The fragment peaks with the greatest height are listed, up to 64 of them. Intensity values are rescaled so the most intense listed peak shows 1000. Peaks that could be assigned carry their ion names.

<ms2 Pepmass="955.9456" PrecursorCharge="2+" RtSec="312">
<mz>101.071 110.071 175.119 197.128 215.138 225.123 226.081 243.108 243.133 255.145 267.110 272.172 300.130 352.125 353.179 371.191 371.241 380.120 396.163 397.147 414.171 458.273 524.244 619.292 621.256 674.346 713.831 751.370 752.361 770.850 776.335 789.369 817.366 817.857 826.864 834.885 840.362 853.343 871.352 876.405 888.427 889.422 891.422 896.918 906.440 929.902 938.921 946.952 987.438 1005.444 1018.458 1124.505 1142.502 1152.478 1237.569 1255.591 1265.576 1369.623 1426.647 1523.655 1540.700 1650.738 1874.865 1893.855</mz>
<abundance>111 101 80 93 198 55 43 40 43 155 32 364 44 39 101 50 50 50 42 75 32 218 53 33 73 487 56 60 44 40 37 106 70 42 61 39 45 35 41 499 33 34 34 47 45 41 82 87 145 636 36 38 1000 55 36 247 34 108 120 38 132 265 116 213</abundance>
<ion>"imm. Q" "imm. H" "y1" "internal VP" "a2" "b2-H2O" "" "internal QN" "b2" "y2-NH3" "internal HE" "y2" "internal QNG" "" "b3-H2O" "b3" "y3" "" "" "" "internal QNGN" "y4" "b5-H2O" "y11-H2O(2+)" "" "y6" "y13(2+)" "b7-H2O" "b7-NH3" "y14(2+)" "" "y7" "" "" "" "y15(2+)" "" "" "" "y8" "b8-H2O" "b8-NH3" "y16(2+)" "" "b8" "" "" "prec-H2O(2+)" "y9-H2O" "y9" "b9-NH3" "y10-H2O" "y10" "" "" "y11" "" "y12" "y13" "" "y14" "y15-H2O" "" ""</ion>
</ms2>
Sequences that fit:
#1 EIQNGNLHESDSESVPR (high)
PTMs: none
Molecular formula: C77H123N25O32
Theoretical neutral mass: 1909.8766 Da
Error: +0.0 ppm
Cleavages seen: 15 of 16
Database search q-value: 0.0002
Precursor neutral mass: 1909.877 Da

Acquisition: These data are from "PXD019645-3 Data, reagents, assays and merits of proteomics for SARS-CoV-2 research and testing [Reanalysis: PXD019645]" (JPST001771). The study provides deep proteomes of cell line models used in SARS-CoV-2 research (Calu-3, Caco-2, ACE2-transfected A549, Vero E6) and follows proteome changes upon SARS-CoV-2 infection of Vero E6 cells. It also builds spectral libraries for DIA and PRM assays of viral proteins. Sample details: material: cells. The peptides come from proteins digested with trypsin. Acquisition instrument: Orbitrap Fusion Lumos.